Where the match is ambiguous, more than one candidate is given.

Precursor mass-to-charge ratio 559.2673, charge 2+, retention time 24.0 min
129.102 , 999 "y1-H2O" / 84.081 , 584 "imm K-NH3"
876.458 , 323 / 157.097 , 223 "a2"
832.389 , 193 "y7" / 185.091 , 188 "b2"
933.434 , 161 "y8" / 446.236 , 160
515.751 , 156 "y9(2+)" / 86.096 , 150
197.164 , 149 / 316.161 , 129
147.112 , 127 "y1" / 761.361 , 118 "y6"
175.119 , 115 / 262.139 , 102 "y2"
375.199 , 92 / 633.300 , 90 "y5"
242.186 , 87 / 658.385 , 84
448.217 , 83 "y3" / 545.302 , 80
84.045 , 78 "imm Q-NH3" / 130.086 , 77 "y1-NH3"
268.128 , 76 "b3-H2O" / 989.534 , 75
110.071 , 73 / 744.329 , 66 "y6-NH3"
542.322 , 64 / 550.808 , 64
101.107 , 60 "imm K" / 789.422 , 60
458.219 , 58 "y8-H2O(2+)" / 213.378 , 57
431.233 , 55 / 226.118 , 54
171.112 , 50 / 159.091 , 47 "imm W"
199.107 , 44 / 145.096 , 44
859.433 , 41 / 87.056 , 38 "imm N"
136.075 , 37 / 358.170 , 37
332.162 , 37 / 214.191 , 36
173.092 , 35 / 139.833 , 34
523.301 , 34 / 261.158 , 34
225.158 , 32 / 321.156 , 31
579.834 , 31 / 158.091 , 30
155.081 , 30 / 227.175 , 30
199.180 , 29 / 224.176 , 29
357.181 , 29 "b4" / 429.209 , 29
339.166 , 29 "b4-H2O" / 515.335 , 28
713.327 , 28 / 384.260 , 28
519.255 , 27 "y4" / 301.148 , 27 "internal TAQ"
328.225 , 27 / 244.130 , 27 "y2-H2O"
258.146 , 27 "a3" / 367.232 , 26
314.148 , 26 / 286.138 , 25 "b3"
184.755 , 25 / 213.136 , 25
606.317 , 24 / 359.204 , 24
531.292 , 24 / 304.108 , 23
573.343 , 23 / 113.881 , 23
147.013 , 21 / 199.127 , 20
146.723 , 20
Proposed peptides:
1) SPTAQNAWDK [secure]
Theoretical neutral mass: 1116.5200 Da
Precursor mass error: +0.1 ppm
From protein: type I site-specific deoxyribonuclease (V1I91_02480, A0ABU7IPN7)
Position in protein: 156-165
Measured neutral mass: 1116.520 Da
Stretches of unproven order: none

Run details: Organism(s): Maribacter sp. MAR_2009_72. Sample details: strain: MAR_2009_72 (DSM 29384); material: cells; medium: HaHa_100V with 0.3 g/L casamino acids; treatment: galactose; dose: 2 g/L; time: harvest at OD600 0.25. Proteins were cut into peptides with trypsin. Spectra from Q Exactive HF, fragmentation method HCD.